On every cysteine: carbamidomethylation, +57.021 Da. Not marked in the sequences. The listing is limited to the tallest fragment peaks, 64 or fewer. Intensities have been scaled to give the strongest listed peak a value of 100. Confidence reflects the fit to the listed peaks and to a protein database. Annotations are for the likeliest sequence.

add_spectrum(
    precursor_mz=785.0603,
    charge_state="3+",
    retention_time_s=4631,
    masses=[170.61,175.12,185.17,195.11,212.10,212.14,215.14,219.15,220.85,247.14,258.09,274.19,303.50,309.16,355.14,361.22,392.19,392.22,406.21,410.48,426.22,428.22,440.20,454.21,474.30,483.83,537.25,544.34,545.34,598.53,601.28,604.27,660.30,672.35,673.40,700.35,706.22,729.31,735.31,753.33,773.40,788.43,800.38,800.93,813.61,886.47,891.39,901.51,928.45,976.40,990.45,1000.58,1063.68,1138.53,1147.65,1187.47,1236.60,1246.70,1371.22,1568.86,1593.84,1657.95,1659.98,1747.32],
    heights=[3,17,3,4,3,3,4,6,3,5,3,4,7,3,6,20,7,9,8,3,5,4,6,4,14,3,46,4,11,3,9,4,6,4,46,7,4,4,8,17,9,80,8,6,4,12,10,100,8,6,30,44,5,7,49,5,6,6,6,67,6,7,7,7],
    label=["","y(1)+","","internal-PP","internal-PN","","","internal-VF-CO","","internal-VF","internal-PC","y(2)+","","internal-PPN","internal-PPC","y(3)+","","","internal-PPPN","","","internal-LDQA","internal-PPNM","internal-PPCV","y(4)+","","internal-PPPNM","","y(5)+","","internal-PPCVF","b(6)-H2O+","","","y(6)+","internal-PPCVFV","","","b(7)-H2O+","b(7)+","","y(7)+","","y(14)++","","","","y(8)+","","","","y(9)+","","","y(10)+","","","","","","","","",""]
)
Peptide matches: {"ESPPPNMPPCVFVLDQALSVR": "99%"}
Modified residues: only the fixed ones
Molecular formula: C104H165N27O31S2
Monoisotopic mass: 2352.1606 Da
Mass error: -0.7 ppm
Share of listed intensity explained: 65%
Backbone bonds with an ion: 11 of 20
Measured neutral mass: 2352.159 Da
Order not shown by the fragments: E1-M7, P8-V11

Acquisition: Organism(s): Schistosoma mansoni. Sample conditions: material: esophageal fragment; time: adult, 45 days after mouse infection. The peptides result from digestion with trypsin.